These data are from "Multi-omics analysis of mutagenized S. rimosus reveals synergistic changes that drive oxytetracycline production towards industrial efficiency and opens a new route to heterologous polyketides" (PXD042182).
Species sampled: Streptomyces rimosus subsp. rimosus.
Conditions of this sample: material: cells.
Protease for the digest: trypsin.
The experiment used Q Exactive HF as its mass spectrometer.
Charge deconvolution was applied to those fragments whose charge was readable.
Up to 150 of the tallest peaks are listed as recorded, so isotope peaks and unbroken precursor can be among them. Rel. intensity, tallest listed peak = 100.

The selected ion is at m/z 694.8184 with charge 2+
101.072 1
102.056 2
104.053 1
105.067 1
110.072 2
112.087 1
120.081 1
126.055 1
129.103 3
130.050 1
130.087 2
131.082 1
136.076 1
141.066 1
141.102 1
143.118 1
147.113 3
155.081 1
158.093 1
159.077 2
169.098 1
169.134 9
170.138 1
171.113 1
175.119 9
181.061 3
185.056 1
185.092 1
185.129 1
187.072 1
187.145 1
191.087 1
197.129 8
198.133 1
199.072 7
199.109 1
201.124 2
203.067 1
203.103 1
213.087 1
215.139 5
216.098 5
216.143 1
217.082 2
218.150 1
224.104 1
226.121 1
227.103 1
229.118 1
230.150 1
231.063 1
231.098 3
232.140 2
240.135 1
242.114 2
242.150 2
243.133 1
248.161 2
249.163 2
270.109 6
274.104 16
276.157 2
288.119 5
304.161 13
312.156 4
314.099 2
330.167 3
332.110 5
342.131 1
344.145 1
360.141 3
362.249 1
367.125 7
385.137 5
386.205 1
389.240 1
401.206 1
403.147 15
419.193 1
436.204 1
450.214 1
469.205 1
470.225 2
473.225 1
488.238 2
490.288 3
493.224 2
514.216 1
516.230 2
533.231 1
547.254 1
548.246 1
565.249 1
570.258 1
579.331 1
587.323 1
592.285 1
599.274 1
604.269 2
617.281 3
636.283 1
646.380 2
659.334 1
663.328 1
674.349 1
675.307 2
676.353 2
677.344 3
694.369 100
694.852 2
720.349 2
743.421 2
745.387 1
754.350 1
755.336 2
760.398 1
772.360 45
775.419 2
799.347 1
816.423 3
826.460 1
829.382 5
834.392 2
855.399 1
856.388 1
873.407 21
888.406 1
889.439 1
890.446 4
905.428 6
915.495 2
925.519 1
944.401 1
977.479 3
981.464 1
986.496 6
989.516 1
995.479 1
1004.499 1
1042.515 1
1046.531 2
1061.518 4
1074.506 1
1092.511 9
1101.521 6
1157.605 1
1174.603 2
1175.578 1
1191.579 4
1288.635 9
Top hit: (+42.01)-SSADITPAANDER
Certainty: 99%
Modified residues: acetylation on the N-terminus | Error: +0.5 ppm | Intensity explained: 43% | Backbone bonds with an ion: 12 of 12 | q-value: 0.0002 | Protein's organism: Streptomyces rimosus | Neutral mass: 1387.622 Da
What each peak is:
mz,ion
772.360,y7
873.407,y8
274.104,int(SAD)
403.147,b4
304.161,y2
175.119,y1
197.129,int(IT-18)
199.072,b2-18
986.496,y9
270.109,b3-18
1101.521,y10
385.137,b4-18
288.119,b3
215.139,int(IT)
312.156,int(DIT-18)
330.167,int(DIT)
617.281,b6
217.082,b2
159.077,int(SA)
604.269,y5
102.056,a1
201.124,int(DI-28)
516.230,b5
675.307,y6
488.238,a5
755.336,y7-17
158.093,y1-17
240.135,int(PAA)
229.118,int(DI)
198.133,int(IT-18) isotope
533.231,y4
169.098,int(PA)
112.087,imm(R-17)
599.274,b6-18
216.143,int(IT) isotope
856.388,y8-17
855.399,y8-18
187.145,int(IT-28)
469.205,int(PAAND)
401.206,int(ADIT)
171.113,int(TP-28)
187.072,int(AD)
419.193,y3
754.350,y7-18
131.082,int(SA-28)
141.102,int(PA-28)
199.109,int(TP)
130.050,b1
141.066,int(SA-18)